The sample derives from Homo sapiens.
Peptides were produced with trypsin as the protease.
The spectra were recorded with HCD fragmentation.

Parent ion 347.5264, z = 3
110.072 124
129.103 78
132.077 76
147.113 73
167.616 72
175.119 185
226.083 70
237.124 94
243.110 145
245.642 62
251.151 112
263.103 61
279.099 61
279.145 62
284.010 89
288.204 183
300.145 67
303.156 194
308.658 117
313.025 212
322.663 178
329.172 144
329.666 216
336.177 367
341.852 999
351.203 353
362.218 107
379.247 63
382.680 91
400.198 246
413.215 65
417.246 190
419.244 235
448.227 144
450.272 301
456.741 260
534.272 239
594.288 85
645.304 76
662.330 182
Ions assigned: 341.852 precursor-NH3+++, 456.741 y7++, 400.198 y6++, 534.272 y4, 419.244 y3, 303.156 b5-NH3++, 175.119 y1, 288.204 y2, 662.330 y5, 322.663 y5-H2O++, 448.227 y7-NH3++, 110.072 imm H, 251.151 internal-IH, 362.218 b3-NH3, 645.304 y5-NH3, 379.247 b3, 245.642 b4-NH3++
Possible sequences:
- KIHQDMIR: secure, 99%
Mods: none; Mass error: -2.2 ppm; Share of listed intensity explained: 54%; Bonds covered: 7 of 7; From protein: Proteasome activator complex subunit 4 (PSME4, Q14997); Protein positions: 962-969; Protein's organism: Homo sapiens; Precursor neutral mass: 1039.557 Da; Residues the ladder does not order: none